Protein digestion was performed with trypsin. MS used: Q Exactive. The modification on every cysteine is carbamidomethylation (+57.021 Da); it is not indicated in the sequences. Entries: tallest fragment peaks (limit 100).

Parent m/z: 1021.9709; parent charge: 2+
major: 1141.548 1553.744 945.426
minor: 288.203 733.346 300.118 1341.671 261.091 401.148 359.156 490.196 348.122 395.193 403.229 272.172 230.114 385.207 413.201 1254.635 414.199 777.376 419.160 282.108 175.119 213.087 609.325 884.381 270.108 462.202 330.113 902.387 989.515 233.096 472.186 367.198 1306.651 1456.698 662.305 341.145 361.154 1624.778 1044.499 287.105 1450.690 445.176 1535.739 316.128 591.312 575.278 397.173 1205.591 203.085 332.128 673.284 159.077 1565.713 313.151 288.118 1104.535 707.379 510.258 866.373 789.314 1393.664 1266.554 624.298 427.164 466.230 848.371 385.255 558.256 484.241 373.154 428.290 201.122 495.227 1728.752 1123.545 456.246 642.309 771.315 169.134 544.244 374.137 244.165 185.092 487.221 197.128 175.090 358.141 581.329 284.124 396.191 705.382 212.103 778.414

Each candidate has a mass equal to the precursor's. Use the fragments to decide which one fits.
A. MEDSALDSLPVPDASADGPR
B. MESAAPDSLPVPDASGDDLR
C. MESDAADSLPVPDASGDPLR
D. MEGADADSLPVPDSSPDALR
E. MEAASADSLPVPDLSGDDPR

Option B. Compare the matched b and y ions: 3 for A, 22 for B, 5 for C, 3 for D and 7 for E.

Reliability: very high, 99%
Fragment annotation:
- 1141.548: y11
- 1553.744: y15
- 945.426: y9
- 288.203: y2
- 733.346: y7
- 300.118: int(PDS)
- 1341.671: y13
- 261.091: b2
- 401.148: b4-H2O
- 359.156: int(ESAA)
- 490.196: b5
- 348.122: b3
- 403.229: y3
- 230.114: int(SAA)
- 413.201: int(PDSL)
- 1254.635: y12
- 777.376: y15^2+
- 419.160: b4
- 282.108: int(PDS-H2O)
- 175.119: y1
- 213.087: int(PD)
- 609.325: int(PDSLPV)
- 884.381: b9-H2O
- 270.108: int(ESA-H2O)
- 462.202: a5
- 330.113: b3-H2O
- 902.387: b9
- 233.096: a2
- 472.186: b5-H2O
- 1456.698: y14
- 662.305: y6
- 1624.778: y16
- 1044.499: y10
- 1535.739: y15-H2O
- 575.278: y5
- 159.077: int(SA)
- 288.118: int(ESA)
- 510.258: int(PDSLP)
- 789.314: b8
- 848.371: y8
- 558.256: y5-NH3
- 201.122: int(SL)
- 1123.545: y11-H2O
- 169.134: int(PV-CO)
- 185.092: int(PD-CO)
- 197.128: int(PV)
- 284.124: int(APD)
- 212.103: int(SAA-H2O)